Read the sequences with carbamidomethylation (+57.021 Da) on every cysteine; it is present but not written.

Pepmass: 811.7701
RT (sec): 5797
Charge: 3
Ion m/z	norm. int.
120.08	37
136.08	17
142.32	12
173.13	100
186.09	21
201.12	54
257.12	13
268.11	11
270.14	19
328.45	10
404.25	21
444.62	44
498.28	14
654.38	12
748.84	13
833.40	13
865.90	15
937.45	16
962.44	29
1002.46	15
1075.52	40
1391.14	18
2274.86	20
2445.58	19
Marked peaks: y4 404.25, y8 833.40, y9 +E 962.44, y10 +I 1075.52, b2 +SI 201.12, b3-H2O 270.14, a2 173.13, int(AN) 186.09, int(ANA) 257.12, Imm-F 120.08
Suggested sequence: SISLFTQIIANAVIEADNESGLK - 0.60
Observed mass: 2432.288 Da

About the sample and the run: Conditions of this sample: material: cell pellet. The digest was prepared with trypsin. Measured on Q Exactive.